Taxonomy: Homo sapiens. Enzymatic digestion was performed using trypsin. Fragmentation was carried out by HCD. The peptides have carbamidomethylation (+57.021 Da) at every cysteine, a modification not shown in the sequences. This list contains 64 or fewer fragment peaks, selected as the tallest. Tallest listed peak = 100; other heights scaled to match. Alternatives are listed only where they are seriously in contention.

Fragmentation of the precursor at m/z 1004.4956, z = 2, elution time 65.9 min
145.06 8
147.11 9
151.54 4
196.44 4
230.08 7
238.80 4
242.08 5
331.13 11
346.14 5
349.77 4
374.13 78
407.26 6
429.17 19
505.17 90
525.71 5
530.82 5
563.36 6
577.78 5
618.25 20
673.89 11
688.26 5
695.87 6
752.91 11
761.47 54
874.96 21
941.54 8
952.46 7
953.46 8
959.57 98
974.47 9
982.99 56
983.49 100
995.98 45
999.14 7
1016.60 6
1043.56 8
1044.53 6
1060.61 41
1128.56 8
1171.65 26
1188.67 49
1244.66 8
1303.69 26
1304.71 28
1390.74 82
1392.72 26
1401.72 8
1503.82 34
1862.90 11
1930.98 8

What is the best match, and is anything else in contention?
1. (carb)-TDNMLSDQTPTPTRFLK, 99%

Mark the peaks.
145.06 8 b1
147.11 9 y1
151.54 4 unknown
196.44 4 unknown
230.08 7 int(DN)
238.80 4 unknown
242.08 5 b2-H2O
331.13 11 int(SDQ)
346.14 5 a3
349.77 4 unknown
374.13 78 b3
407.26 6 y3
429.17 19 unknown
505.17 90 b4
525.71 5 unknown
530.82 5 y9++
563.36 6 y4
577.78 5 unknown
618.25 20 b5
673.89 11 unknown
688.26 5 b6-NH3
695.87 6 y12++
752.91 11 unknown
761.47 54 y6
874.96 21 y15++
941.54 8 y8-H2O
952.46 7 unknown
953.46 8 unknown
959.57 98 y8
974.47 9 unknown
982.99 56 unknown
983.49 100 unknown
995.98 45 prec-NH3++
999.14 7 unknown
1016.60 6 unknown
1043.56 8 unknown
1044.53 6 unknown
1060.61 41 y9
1128.56 8 unknown
1171.65 26 y10-NH3
1188.67 49 y10
1244.66 8 unknown
1303.69 26 y11
1304.71 28 unknown
1390.74 82 y12
1392.72 26 unknown
1401.72 8 unknown
1503.82 34 y13
1862.90 11 unknown
1930.98 8 unknown

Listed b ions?
b1, b3, b4 and b5.